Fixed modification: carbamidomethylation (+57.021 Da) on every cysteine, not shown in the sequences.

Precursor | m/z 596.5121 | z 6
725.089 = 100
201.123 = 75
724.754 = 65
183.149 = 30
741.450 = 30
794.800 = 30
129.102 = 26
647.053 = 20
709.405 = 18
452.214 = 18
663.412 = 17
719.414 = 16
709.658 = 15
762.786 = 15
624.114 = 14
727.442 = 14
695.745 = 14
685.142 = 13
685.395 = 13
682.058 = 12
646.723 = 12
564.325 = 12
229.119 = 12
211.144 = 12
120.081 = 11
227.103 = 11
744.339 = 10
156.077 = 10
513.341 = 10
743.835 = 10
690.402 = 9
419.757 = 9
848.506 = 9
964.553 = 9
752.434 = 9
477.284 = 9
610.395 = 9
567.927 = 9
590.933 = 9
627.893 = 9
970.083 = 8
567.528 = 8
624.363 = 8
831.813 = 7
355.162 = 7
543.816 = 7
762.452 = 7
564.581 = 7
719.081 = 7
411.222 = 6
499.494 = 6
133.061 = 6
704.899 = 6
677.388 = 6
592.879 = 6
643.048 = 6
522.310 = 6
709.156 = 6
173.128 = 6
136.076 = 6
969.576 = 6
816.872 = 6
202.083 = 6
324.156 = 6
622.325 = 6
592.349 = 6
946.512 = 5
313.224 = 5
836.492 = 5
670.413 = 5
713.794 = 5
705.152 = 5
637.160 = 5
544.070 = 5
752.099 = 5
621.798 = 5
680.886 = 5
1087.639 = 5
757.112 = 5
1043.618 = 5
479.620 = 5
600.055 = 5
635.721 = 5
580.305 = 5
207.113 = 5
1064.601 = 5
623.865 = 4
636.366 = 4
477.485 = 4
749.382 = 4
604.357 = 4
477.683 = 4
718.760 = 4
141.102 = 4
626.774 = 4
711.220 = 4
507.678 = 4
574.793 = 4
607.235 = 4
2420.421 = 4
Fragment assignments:
| m/z | ion |
|---|---|
| 120.081 | imm F |
| 129.102 | y1-18 |
| 201.123 | a2 |
| 229.119 | b2 |
| 313.224 | int. KIA |
| 324.156 | int. PPE |
| 355.162 | int. PEQ |
| 411.222 | b4-18 |
| 419.757 | b8^2+ |
| 452.214 | int. PPEQ |
| 627.893 | y12^2+ |
| 646.723 | y19^3+ |
| 647.053 | y19^3+ 13C |
| 663.412 | y13^2+ |
| 670.413 | b6 |
| 695.745 | y20^3+ |
| 724.754 | y21^3+ |
| 725.089 | y21^3+ 13C |
| 727.442 | y14^2+ |
| 741.450 | b7 |
| 762.452 | y22^3+ |
| 762.786 | y22^3+ 13C |
| 794.800 | y23^3+ |
| 848.506 | y16^2+ |
| 969.576 | y19^2+ |
| 970.083 | y19^2+ 13C |
| 1064.601 | b10 |
First choice: DISLKIAPPEQPLSFGGKNKQAAGSKKVAGRPRK
ID confidence: good, 90%
Could also be: nothing close
Modified residues: none
Elemental formula: C158H269N49O45
Explained intensity: 50%
Protein match: Retinoblastoma-binding protein 5 homolog isoform X1 (LOC113497260, A0A7E5VW76)
Position in protein: 449-482
Protein's organism: Trichoplusia ni

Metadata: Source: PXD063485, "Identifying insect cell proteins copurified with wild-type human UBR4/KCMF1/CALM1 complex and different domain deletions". Sampled organism(s): Trichoplusia ni. Sample conditions: strain: High Five cells; material: purified recombinant human UBR4/KCMF1/CALM1 complex with copurified insect proteins; extract: HisTrap affinity and size-exclusion purification. The proteins had been digested by Asp-N. Measured on Orbitrap Exploris 480 (HCD).